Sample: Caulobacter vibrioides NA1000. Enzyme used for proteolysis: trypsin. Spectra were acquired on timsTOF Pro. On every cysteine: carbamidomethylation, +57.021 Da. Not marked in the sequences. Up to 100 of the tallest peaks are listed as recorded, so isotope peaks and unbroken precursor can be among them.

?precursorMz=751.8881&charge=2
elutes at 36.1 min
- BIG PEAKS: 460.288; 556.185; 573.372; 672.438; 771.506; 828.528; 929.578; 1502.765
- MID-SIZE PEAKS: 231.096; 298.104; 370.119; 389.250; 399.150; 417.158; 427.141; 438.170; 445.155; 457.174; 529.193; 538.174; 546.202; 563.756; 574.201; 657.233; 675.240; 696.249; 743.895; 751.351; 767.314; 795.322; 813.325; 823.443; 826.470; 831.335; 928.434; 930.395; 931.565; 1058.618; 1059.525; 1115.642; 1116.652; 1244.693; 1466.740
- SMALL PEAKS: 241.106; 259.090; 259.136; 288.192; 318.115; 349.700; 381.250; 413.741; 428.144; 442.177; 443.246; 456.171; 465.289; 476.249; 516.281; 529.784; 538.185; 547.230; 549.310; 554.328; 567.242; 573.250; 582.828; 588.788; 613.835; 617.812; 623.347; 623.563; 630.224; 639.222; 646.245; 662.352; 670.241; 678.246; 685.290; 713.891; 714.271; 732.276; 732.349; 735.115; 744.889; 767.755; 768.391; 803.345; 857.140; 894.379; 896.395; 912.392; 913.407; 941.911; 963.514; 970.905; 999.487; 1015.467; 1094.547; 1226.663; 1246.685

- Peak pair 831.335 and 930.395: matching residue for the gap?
  The observed gap, 99.060, agrees with the residue mass of valine (V), 99.068.

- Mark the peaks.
  - y6+, 672.438
- y8+, 828.528
- y9+, 929.578
- y5+, 573.372
- y4+, 460.288
- precursor+, 1502.765
- b5-H2O+, 556.185
- y7+, 771.506
- b6-H2O+, 657.233
- y3+, 389.250
- b5+, 574.201
- b8-H2O+, 813.325
- a5+, 546.202
- y11+, 1115.642
- y11+ 13C, 1116.652
- b6+, 675.240
- b3-H2O+, 370.119
- y10+, 1058.618
- b4-H2O+, 427.141
- b8+, 831.335
- b4+, 445.155
- b9+, 930.395
- a4+, 417.158
- a2+, 231.096
- y12+, 1244.693
- b9-H2O+, 912.392
- b2+, 259.090
- y11-H2O++, 549.310
- b7+, 732.276
- y9++, 465.289
- b4-H2O+ 13C, 428.144
- y12-H2O++, 613.835
- a8+, 803.345
- y12-H2O+, 1226.663

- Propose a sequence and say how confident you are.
  EEEGETGVVLATIR
Confidence: very high, 99%

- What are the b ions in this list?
  b2, b4, b5, b6, b7, b8 and b9.

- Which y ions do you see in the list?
  y3, y4, y5, y6, y7, y8, y9, y10, y11 and y12.

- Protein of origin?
  Uncharacterized protein (CCNA_03559, A0A0H3CDE6), residues 43 to 56.